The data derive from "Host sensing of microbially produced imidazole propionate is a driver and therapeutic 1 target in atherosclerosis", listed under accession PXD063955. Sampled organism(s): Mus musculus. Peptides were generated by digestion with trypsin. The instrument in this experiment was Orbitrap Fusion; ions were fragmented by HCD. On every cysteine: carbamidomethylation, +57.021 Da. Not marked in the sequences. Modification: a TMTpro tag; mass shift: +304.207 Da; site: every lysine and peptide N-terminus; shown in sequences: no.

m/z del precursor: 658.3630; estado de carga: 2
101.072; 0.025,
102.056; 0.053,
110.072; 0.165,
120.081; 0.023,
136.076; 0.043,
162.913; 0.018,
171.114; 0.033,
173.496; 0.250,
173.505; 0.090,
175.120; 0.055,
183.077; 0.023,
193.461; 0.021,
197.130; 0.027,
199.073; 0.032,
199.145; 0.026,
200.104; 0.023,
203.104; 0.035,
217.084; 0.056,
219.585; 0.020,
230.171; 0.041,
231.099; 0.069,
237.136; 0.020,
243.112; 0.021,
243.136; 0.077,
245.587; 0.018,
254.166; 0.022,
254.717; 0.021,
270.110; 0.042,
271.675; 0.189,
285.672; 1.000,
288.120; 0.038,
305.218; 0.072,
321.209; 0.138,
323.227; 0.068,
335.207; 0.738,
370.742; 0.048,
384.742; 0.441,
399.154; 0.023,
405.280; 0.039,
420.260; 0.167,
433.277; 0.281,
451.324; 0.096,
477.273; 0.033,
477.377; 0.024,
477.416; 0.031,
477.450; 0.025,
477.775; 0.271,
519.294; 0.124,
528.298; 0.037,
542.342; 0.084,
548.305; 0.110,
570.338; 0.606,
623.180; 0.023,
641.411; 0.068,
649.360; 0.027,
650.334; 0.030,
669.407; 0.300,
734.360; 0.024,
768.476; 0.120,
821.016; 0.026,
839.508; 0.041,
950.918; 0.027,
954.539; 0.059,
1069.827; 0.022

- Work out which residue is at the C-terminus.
  Leucine or isoleucine, i.e. L/I.

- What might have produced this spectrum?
  1. QHVVADTEL (confidence 0.99)

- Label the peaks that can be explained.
  433.277 is b1; 570.338 is b2; 669.407 is b3; 768.476 is b4; 384.742 is b4++; 839.508 is b5; 420.260 is b5++; 954.539 is b6; 477.775 is b6++; 528.298 is b7++; 243.136 is y2-H2O; 519.294 is b7-H2O++; 405.280 is a1; 542.342 is a2; 641.411 is a3; 649.360 is prec-H2O++; 171.114 is int(VA); 199.073 is int(DT-H2O); 199.145 is int(VV); 203.104 is int(TE-CO); 217.084 is int(DT); 231.099 is int(TE); 237.136 is int(HV); 270.110 is int(ADT-H2O); 288.120 is int(ADT); 101.072 is Q immonium; 102.056 is E immonium; 110.072 is H immonium; 305.218 is cleaved tag

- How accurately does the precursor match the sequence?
  Compared with the calculated m/z (658.3625), the error amounts to +0.8 ppm.

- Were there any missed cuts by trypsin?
  Missed cleavages: none.

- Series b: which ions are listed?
  b1, b2, b3, b4, b5, b6 and b7.

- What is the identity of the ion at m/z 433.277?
  m/z 433.277: b1, the first residue (Q), charge 1+.